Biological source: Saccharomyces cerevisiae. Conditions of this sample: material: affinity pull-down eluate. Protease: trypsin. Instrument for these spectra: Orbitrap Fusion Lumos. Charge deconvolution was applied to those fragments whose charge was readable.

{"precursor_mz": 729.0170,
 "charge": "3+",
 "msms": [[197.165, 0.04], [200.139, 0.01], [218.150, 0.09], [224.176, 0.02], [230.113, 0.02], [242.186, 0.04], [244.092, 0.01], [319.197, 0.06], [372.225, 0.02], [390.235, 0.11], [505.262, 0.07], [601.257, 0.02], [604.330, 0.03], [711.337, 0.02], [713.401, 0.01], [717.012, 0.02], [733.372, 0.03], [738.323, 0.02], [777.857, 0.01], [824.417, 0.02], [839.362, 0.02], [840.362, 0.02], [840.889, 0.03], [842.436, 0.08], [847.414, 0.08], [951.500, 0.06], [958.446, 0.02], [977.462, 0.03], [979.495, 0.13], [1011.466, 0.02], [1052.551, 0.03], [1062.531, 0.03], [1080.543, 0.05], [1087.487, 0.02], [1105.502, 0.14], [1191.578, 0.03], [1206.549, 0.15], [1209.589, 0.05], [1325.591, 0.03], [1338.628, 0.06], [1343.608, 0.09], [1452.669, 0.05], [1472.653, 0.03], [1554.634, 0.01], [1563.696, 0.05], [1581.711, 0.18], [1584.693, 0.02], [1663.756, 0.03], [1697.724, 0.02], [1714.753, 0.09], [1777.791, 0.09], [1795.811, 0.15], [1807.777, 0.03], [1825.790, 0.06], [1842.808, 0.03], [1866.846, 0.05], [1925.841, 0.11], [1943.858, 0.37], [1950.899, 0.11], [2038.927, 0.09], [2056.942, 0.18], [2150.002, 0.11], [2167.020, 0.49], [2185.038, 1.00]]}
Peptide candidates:
#1 KLTQNQEHTEENEVDATAK (99%)
Modified residues: none
Molecular formula: C89H145N27O37
Precursor error: -0.1 ppm
Bonds covered: 17 of 18
Protein's organism: Saccharomyces cerevisiae
Neutral mass: 2184.029 Da
Stretches of unproven order: N5-Q6
Peak labels:
mz,ion
218.150,y2
319.197,y3
390.235,y4
505.262,y5
604.330,y6
733.372,y7
847.414,y8
1105.502,y10
1206.549,y11
1343.608,y12
1472.653,y13
1714.753,y15
1842.808,y16
1943.858,y17
2056.942,y18
242.186,b2
713.401,b6
842.436,b7
979.495,b8
1080.543,b9
1209.589,b10
1338.628,b11
1452.669,b12
1581.711,b13
840.889,b14^2
1795.811,b15
1866.846,b16
2038.927,b18
200.139,y2-18
372.225,y4-18
958.446,y9-18
1087.487,y10-18
1325.591,y12-18
1697.724,y15-17
1825.790,y16-17
1925.841,y17-18
224.176,b2-18
1062.531,b9-18
1191.578,b10-18
1563.696,b13-18
1663.756,b14-17
1777.791,b15-18
951.500,a8
1052.551,a9
2185.038,parent
230.113,int. TQ
244.092,int. EN